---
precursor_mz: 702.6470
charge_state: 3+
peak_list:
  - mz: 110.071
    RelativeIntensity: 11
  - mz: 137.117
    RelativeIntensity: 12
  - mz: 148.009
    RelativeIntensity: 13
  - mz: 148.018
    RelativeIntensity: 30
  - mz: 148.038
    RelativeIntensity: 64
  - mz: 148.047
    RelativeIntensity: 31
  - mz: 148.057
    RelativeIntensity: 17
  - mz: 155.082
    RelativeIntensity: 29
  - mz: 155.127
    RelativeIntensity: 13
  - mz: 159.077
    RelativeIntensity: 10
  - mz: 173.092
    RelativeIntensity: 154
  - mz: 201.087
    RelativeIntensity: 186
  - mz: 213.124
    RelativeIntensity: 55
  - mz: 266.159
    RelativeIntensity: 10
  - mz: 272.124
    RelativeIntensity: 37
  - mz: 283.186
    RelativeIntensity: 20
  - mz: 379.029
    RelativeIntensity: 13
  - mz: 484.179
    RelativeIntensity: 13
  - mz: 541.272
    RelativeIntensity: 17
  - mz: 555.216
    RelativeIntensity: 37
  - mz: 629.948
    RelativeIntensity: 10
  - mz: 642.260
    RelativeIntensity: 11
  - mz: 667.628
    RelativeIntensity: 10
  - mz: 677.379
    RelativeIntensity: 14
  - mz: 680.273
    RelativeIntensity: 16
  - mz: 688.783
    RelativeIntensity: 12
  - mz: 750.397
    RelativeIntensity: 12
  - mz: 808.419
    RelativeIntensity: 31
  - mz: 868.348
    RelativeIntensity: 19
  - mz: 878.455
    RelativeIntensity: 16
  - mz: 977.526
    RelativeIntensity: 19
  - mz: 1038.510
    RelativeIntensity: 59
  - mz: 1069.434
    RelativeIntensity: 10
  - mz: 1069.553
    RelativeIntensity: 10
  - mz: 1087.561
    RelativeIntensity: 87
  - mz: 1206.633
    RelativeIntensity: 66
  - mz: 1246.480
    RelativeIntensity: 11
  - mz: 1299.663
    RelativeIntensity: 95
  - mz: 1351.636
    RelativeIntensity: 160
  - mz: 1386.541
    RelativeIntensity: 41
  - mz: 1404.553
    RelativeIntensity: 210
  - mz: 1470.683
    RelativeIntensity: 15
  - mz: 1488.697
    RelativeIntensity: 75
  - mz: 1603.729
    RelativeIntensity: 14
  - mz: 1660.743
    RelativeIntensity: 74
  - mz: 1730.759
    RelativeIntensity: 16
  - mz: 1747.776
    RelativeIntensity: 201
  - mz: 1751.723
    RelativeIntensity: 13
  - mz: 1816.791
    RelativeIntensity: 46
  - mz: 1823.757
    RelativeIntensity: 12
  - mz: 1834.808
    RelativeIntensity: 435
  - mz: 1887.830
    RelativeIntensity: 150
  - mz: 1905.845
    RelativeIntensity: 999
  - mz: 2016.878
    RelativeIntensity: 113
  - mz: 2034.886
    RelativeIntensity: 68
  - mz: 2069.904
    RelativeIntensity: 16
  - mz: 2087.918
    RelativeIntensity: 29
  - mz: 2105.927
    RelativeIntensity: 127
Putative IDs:
1. AEASSGDHPTDTEMK[+8.0142]EEQK[+8.0142] 99%
PTMs: a heavy SILAC label on K15 and a heavy SILAC label on K19; Chemical formula: C71[13C]12H132N20[15N]4O37S; Calculated monoisotopic mass: 2104.9190 Da; Precursor error: +0.1 ppm; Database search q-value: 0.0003; Stretches of unproven order: P9-D11, T12-E13
Fragment matches: 155.127 [y1], 283.186 [y2], 541.272 [y4], 677.379 [y5], 808.419 [y6], 1038.510 [y8], 1351.636 [y11], 1488.697 [y12], 1603.729 [y13], 1660.743 [y14], 1747.776 [y15], 1834.808 [y16], 1905.845 [y17], 2034.886 [y18], 201.087 [b2], 272.124 [b3], 1823.757 [b17], 137.117 [y1-H2O], 266.159 [y2-NH3], 1470.683 [y12-H2O], 1730.759 [y15-NH3], 1816.791 [y16-H2O], 1887.830 [y17-H2O], 2016.878 [y18-H2O], 173.092 [a2], 2105.927 [p], 159.077 [AS internal], 110.071 [immonium H]

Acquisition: The specimen is from Homo sapiens. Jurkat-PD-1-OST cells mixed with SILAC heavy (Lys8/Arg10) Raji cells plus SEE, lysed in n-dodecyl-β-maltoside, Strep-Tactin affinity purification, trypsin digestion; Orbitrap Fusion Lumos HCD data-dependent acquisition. Experimental condition: strain: Jurkat T cells with heavy-labelled Raji B cells; material: PD-1-OST affinity-purified complexes from cell lysate; extract: Strep-Tactin affinity purification. Proteins were subjected to digestion with trypsin. Acquisition was done on Orbitrap Fusion Lumos. Note that fragments of known charge are reported as if singly charged.